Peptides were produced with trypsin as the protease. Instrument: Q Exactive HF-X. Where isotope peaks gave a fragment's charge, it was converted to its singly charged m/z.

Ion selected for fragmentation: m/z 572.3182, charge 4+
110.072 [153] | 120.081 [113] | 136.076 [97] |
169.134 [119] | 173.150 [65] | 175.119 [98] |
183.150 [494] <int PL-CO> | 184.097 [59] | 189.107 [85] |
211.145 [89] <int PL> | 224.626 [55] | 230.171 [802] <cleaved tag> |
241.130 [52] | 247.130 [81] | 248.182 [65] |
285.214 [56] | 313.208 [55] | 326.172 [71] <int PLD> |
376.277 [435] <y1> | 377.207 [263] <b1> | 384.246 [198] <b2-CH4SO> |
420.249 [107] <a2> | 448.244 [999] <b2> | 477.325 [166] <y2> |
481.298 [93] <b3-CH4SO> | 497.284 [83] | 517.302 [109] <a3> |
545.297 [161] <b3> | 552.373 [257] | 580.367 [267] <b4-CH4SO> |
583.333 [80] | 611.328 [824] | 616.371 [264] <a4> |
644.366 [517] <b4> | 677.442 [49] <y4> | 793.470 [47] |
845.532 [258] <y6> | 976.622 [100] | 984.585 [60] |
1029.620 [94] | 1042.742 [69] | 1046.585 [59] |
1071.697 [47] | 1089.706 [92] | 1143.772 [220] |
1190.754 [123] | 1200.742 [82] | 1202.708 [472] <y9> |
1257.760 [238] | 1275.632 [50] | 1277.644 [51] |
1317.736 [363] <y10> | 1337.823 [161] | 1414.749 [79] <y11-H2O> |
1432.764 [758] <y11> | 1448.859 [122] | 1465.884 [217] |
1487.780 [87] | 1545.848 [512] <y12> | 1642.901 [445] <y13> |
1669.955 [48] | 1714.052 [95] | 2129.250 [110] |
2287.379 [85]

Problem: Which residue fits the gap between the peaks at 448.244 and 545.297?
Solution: The interval measures 97.053 and matches proline (P), residue mass 97.053.

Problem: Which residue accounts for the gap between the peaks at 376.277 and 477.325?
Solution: Difference 101.048, in line with threonine (T) (residue mass 101.048).

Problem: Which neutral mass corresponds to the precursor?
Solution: 2285.244 Da, the result of (m/z minus 1.00728) times 4.

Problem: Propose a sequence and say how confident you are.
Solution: [+229.1629]-M[+15.9949]APVPLDDSNRPASLTK[+229.1629] (prob. 99%)

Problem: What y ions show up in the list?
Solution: y1, y2, y4, y6, y9, y10, y11, y12 and y13.

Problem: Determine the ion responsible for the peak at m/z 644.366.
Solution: m/z: 644.366 | Ion: b4 | Description: the first 4 residues (MAPV), charge 1+

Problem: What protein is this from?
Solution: Bcl-2-associated transcription factor 1 (BCLAF1, Q9NYF8), residues 551 to 567.